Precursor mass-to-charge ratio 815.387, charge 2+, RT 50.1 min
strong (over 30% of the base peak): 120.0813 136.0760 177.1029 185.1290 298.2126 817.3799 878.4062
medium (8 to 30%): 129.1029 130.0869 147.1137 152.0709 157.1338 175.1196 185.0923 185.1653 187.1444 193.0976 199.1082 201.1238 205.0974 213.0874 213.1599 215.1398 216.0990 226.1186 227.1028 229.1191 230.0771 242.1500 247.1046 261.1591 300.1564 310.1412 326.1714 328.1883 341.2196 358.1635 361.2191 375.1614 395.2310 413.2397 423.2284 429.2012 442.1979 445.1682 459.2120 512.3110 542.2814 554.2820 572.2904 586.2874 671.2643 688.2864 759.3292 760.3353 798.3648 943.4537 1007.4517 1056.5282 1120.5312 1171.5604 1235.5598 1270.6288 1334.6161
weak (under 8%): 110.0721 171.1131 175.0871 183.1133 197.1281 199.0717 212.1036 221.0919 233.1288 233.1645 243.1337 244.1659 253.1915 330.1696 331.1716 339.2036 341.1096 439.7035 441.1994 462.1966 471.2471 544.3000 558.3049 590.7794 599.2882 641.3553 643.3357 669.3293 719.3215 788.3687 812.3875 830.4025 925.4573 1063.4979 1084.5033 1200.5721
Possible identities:
1. TLEDILADAPESQNN: 0.99
Molecular formula: C67H108N18O29; Theoretical neutral mass: 1628.7530 Da; Backbone bonds with an ion: 8 of 14; From protein: Stimulator of interferon genes protein (STING1, Q86WV6); Location: 294-308; Organism: Homo sapiens; Observed mass: 1628.759 Da; Order not fixed by the main ion series: T1-L2, E3-D4, L6-D8, P10-E11
Peak identities: 187.1444: a2, 197.1281: b2-H2O, 215.1398: b2, 230.0771: y2-NH3, 247.1046: y2, 326.1714: b3-H2O, 375.1614: y3, 441.1994: b4-H2O, 445.1682: y4-NH3, 459.2120: b4, 462.1966: y4, 544.3000: a5, 554.2820: b5-H2O, 572.2904: b5, 671.2643: y6-NH3, 688.2864: y6, 759.3292: y7, 1171.5604: y11

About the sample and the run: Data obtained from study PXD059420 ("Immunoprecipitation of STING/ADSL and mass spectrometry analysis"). In terms of species, the sample is from Homo sapiens. The study looks for proteins that interact with STING under hypoxia in a breast cancer cell line, using anti-Flag immunoprecipitation of Flag-STING followed by gel separation and LC-MS/MS. It also maps phosphorylation of purified ADSL by IKKβ in an in vitro kinase assay. Sample conditions: strain: BT-549; material: cells; genotype: Flag-STING expression; treatment: anti-Flag immunoprecipitation. Proteins were proteolysed with trypsin. Instrument: LTQ Orbitrap Elite (fragmentation by HCD).